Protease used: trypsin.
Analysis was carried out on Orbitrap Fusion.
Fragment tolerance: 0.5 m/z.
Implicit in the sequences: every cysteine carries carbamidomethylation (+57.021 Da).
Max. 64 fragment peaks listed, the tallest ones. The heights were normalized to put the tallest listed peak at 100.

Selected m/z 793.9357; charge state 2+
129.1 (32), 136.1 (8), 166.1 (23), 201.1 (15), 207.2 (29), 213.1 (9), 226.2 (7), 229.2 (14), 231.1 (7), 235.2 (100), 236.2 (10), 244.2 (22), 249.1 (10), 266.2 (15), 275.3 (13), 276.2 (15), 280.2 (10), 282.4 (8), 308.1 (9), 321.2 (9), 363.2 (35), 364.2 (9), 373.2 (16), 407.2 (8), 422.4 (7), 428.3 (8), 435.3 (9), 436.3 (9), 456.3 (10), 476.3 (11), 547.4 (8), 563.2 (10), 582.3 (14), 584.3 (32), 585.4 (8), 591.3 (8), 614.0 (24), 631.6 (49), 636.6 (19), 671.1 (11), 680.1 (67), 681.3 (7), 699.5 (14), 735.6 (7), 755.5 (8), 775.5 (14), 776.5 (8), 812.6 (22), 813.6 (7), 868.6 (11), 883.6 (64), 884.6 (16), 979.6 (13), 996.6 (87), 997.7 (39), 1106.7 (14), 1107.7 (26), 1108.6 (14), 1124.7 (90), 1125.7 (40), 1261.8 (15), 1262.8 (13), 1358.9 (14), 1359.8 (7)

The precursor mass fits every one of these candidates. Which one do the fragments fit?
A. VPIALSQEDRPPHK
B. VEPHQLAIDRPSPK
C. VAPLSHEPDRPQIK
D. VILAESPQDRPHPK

It is B, VEPHQLAIDRPSPK. b and y ions matched: 1 for A, 17 for B, 0 for C and 4 for D.

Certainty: near certain, 99%
Ion assignments: 244.2 y2 | 428.3 y4 | 584.3 y5 | 699.5 y6 | 812.6 y7 | 883.6 y8 | 996.6 y9 | 1124.7 y10 | 563.2 y10^2 | 1261.8 y11 | 631.6 y11^2 | 1358.9 y12 | 680.1 y12^2 | 229.2 b2 | 591.3 b5 | 775.5 b7 | 129.1 y1-H2O | 226.2 y2-H2O | 1106.7 y10-H2O | 1107.7 y10-NH3 | 671.1 y12-H2O^2 | 735.6 y13-H2O^2 | 201.1 a2 | 435.3 a4 | 585.4 y5 M+1 | 776.5 b7 M+1 | 813.6 y7 M+1 | 884.6 y8 M+1 | 997.7 y9 M+1 | 1108.6 y10-NH3 M+1 | 1125.7 y10 M+1 | 1262.8 y11 M+1 | 1359.8 y12 M+1